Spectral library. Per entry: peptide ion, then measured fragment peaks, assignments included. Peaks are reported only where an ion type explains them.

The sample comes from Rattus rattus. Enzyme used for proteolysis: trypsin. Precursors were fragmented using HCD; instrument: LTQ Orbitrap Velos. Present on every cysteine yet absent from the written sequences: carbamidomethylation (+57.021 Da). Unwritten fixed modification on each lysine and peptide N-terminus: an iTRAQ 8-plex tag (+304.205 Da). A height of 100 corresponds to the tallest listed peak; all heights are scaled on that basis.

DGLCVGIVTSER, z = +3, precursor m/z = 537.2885
112.087	4	immonium R-NH3
133.043	55	immonium C(cam)
143.118	20	int. GL-CO
158.092	14	y1-NH3
171.076	5	int. TS-H2O
171.113	6	int. GL
173.128	5	int. VT-CO
175.119	47	y1
183.113	4	int. VT-H2O
189.087	6	int. TS
201.124	7	int. VT
217.082	9	int. SE
270.181	8	int. VGI
287.134	7	y2-NH3
304.163	6	y2
317.127	7	int. CVG
373.184	4	y3-H2O
374.167	11	y3-NH3
391.193	16	y3
420.237	55	b1
449.260	4	a2
474.230	5	y4-H2O
475.214	8	y4-NH3
477.258	100	b2
492.242	39	y4
562.348	46	a3
573.295	6	y5-H2O
590.342	64	b3
591.305	45	y5
704.394	13	y6
722.377	20	a4
743.404	5	y7-H2O
750.374	35	b4
761.416	50	y7
849.444	8	b5
860.484	14	y8
906.464	31	b6
1019.546	7	b7
Confidence: very strong

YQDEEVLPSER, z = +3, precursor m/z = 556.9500
101.071	7	immonium Q
102.055	28	immonium E
112.087	5	immonium R-NH3
136.076	25	immonium Y
157.097	7	int. PS-CO
158.093	12	y1-NH3
167.082	6	int. PS-H2O
175.119	52	y1
185.092	8	int. PS
199.071	4	int. SE-H2O
217.082	15	int. SE
227.066	7	int. DE-H2O
241.082	7	int. EE-H2O
244.093	6	int. QD
244.627	14	y4^2+
245.077	11	int. DE
259.092	5	int. EE
287.135	5	y2-NH3
296.123	7	int. PSE-H2O
304.162	5	y2
305.209	13	tag ion
314.134	6	int. PSE
374.166	8	y3-NH3
391.194	19	y3
440.278	18	a1
468.273	52	b1
470.237	7	y4-H2O
471.220	25	y4-NH3
488.246	100	y4
568.337	4	a2
596.332	21	b2
601.331	42	y5
700.398	22	y6
711.359	42	b3
812.411	7	y7-NH3
829.439	8	y7
840.401	27	b4
941.451	13	y8-NH3
969.445	40	b5
1068.509	14	b6
Confidence: very strong

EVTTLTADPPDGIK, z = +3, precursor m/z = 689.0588
173.092	8	int. TA
185.092	25	int. DP-CO
213.087	17	int. DP
270.109	24	int. PDG
288.118	9	int. TAD
305.208	12	tag ion
310.139	10	int. DPP
367.159	10	int. PPDG
383.190	7	int. PDGI
406.259	7	a1
417.254	15	y5^2+
434.253	100	b1
451.315	65	y1
465.780	44	y6^2+
480.244	5	int. PPDGI
505.325	10	a2
533.320	53	b2
616.358	30	b3-H2O
621.421	31	y3
634.368	23	b3
717.404	39	b4-H2O
735.416	30	b4
736.446	22	y4
830.486	7	b5-H2O
833.498	23	y5
848.497	9	b5
930.556	15	y6
931.538	14	b6-H2O
1135.604	11	b8
Confidence: very strong

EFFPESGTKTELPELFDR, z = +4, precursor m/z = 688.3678
102.056	3	immonium E
175.119	34	y1
199.108	23	int. PE-CO
227.103	36	int. PE
231.098	4	int. TE
273.120	3	y2-NH3
290.146	3	y2
296.123	2	int. PES-H2O
305.211	10	tag ion
314.136	6	int. PES
340.187	6	int. ELP
388.701	10	y6^2+
406.259	5	a1
420.191	3	y3-NH3
434.253	86	b1
437.215	8	y3
550.300	23	y4
553.328	26	a2
581.322	100	b2
678.404	3	int. SGTK
679.343	9	y5
700.394	28	a3
728.390	54	b3
759.369	4	y6-NH3
776.394	65	y6
826.955	2	y11^2+
855.476	4	y12^2+
889.479	20	y7
898.988	11	y13^2+
931.497	5	b11^2+
954.488	6	b5
963.520	3	y14^2+
964.006	3	y14^2+ isotope
1003.024	4	y15-H2O^2+
1003.539	3	y15-H2O^2+ isotope
1012.035	7	y15^2+
1018.525	7	y8
1119.569	15	y9
Confidence: very strong

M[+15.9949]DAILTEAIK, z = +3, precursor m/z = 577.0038
102.055	12	immonium E
187.144	3	int. LT-CO
197.129	15	int. LT-H2O
203.103	12	int. TE-CO
213.087	5	int. TE-H2O
215.135	7	int. LT
231.098	19	int. TE
302.135	7	int. TEA
305.210	10	tag ion
388.247	8	y8^3+
451.315	78	y1
452.244	16	b1
503.274	40	b2-CH4SO
564.399	23	y2
567.272	76	b2
574.311	36	b3-CH4SO
610.315	11	a3
635.437	13	y3
638.309	100	b3
687.395	23	b4-CH4SO
723.399	13	a4
751.394	64	b4
764.479	4	y4
800.482	6	b5-CH4SO
864.476	11	b5
947.514	9	b6-H2O
Confidence: very strong

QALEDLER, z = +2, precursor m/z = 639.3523
102.055	15	immonium E
112.087	11	immonium R-NH3
158.092	22	y1-NH3
175.119	100	y1
287.136	11	y2-NH3
304.161	8	y2
305.210	4	tag ion
340.150	7	int. LED-H2O
358.161	23	int. LED
400.219	4	y3-NH3
405.274	5	a1
417.246	39	y3
429.199	4	int. ALED
433.268	35	b1
476.309	4	a2
504.305	15	b2
532.273	8	y4
Confidence: strong
Other candidates: QAIEDELR, very weak